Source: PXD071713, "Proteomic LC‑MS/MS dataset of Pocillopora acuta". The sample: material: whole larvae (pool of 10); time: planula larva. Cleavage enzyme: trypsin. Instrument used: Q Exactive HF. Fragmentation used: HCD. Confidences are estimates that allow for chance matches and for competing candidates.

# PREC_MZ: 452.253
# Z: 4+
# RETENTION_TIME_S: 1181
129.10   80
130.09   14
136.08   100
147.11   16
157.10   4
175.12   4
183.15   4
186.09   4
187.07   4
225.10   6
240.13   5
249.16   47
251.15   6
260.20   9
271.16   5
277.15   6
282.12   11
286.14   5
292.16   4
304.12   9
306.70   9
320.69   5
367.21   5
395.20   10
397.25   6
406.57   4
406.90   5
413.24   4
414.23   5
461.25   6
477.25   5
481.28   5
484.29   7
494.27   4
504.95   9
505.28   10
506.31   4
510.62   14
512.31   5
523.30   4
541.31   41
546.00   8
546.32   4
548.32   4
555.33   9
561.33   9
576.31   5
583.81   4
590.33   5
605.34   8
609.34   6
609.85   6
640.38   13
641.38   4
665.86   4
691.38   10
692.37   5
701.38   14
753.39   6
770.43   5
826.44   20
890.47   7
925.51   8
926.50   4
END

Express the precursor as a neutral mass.
1804.983 Da, the result of (m/z minus 1.00728) times 4.

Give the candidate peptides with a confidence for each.
#1 YIKANYKVGEVGSHLK 99%

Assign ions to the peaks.
y(1)-H2O: 129.10
y(1)-NH3: 130.09
imm(Y): 136.08
y(1): 147.11
int. VG: 157.10
int. AN: 186.09
int. GE: 187.07
int. SH: 225.10
a(2): 249.16
int. HL: 251.15
y(2): 260.20
y(5)²⁺: 271.16
b(2): 277.15
int. GSH: 282.12
int. VGE: 286.14
int. YK: 292.16
y(6)²⁺: 320.69
int. GSHL: 395.20
y(3): 397.25
int. KVGE: 414.23
int. KANY: 477.25
y(4): 484.29
int. NYKV: 505.28
y(14)³⁺: 510.62
y(5)-H2O: 523.30
y(5): 541.31
y(15)³⁺: 548.32
b(10)²⁺: 583.81
b(5): 590.33
y(6): 640.38
y(12)²⁺: 665.86
y(13)-H2O²⁺: 692.37
y(13)²⁺: 701.38
b(6): 753.39
y(8): 826.44
y(9): 925.51

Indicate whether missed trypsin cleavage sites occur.
The peptide has 2, after K3 and K7.

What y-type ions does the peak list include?
y1, y2, y3, y4, y5, y6, y8, y9, y12, y13, y14 and y15.